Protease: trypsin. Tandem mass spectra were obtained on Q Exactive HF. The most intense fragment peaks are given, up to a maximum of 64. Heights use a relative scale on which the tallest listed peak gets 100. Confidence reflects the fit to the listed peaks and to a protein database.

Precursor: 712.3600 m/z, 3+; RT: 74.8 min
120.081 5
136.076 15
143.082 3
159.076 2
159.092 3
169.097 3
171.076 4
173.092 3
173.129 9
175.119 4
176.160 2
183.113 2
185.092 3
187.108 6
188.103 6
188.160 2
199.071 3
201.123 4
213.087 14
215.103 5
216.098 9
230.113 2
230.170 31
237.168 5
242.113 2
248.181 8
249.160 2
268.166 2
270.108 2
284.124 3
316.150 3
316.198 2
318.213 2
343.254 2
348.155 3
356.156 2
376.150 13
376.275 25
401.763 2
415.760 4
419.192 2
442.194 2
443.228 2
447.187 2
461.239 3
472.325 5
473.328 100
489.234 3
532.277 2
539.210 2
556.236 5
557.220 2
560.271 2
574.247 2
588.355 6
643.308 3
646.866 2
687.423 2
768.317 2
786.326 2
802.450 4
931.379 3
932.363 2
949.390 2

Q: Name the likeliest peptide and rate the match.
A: NTGTEAPDYLATVDVDPK[TMT6plex]
Match confidence: very strong

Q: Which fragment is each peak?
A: imm Y at 136.076; internal TG at 159.076; internal AP at 169.097; internal AT at 173.092; internal TV-CO at 173.129; internal TV-H2O at 183.113; internal PD-CO at 185.092; internal VD-CO at 187.108; a2 at 188.103; b2-NH3 at 199.071; internal TV at 201.123; internal PD at 213.087; internal VD at 215.103; b2 at 216.098; intact tag at 230.170; y2++ at 237.168; internal APD at 284.124; internal TVD at 316.150; b4-H2O at 356.156; internal PDY at 376.150; y1 at 376.275; internal APDY at 447.187; y2 at 473.328; internal PDYL at 489.234; b6-H2O at 556.236; b6-NH3 at 557.220; internal PDYLA at 560.271; b6 at 574.247; y3 at 588.355; y4 at 687.423; b8-H2O at 768.317; b8 at 786.326; y5 at 802.450; b9-H2O at 931.379; b9-NH3 at 932.363; b9 at 949.390